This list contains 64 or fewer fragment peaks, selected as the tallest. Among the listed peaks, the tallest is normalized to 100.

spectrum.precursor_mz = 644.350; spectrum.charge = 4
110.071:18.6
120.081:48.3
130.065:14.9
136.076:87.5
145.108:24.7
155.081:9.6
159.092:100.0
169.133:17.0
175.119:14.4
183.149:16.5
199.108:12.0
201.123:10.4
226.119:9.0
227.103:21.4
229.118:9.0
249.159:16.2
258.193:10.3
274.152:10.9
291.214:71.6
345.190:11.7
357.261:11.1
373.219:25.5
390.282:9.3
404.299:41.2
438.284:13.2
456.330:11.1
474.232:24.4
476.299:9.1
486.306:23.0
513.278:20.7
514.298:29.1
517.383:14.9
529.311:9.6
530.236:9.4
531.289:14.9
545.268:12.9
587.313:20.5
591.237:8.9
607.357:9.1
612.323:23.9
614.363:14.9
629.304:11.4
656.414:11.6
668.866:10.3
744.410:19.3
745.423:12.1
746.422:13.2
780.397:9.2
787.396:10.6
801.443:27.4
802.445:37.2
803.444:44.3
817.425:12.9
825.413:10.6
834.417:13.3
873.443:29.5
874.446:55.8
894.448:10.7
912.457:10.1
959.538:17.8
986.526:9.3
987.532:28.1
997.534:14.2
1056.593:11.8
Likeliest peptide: [+144.1021]-IGLLDHVTN[+0.9840]DIESDINYLLK[+144.1021] - 0.80 or none of these - 0.20
Assigned peaks:
110.071:18.6 immonium H
120.081:48.3 ?
130.065:14.9 ?
136.076:87.5 immonium Y
145.108:24.7 whole tag
155.081:9.6 ?
159.092:100.0 ?
169.133:17.0 ?
175.119:14.4 ?
183.149:16.5 ?
199.108:12.0 ?
201.123:10.4 ?
226.119:9.0 ?
227.103:21.4 ?
229.118:9.0 ?
249.159:16.2 ?
258.193:10.3 b1
274.152:10.9 ?
291.214:71.6 y1
345.190:11.7 ?
357.261:11.1 ?
373.219:25.5 ?
390.282:9.3 ?
404.299:41.2 y2
438.284:13.2 ?
456.330:11.1 ?
474.232:24.4 ?
476.299:9.1 ?
486.306:23.0 ?
513.278:20.7 ?
514.298:29.1 ?
517.383:14.9 y3
529.311:9.6 ?
530.236:9.4 ?
531.289:14.9 ?
545.268:12.9 ?
587.313:20.5 ?
591.237:8.9 ?
607.357:9.1 ?
612.323:23.9 b10^2
614.363:14.9 ?
629.304:11.4 ?
656.414:11.6 b5
668.866:10.3 b11^2
744.410:19.3 ?
745.423:12.1 ?
746.422:13.2 ?
780.397:9.2 ?
787.396:10.6 ?
801.443:27.4 ?
802.445:37.2 ?
803.444:44.3 ?
817.425:12.9 ?
825.413:10.6 b14-H2O^2
834.417:13.3 b14^2
873.443:29.5 ?
874.446:55.8 ?
894.448:10.7 ?
912.457:10.1 ?
959.538:17.8 ?
986.526:9.3 ?
987.532:28.1 ?
997.534:14.2 ?
1056.593:11.8 ?

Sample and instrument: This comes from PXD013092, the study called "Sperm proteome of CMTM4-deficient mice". Sample organism: Mus musculus. The enzyme used for digestion was trypsin. For these measurements the instrument was Q Exactive.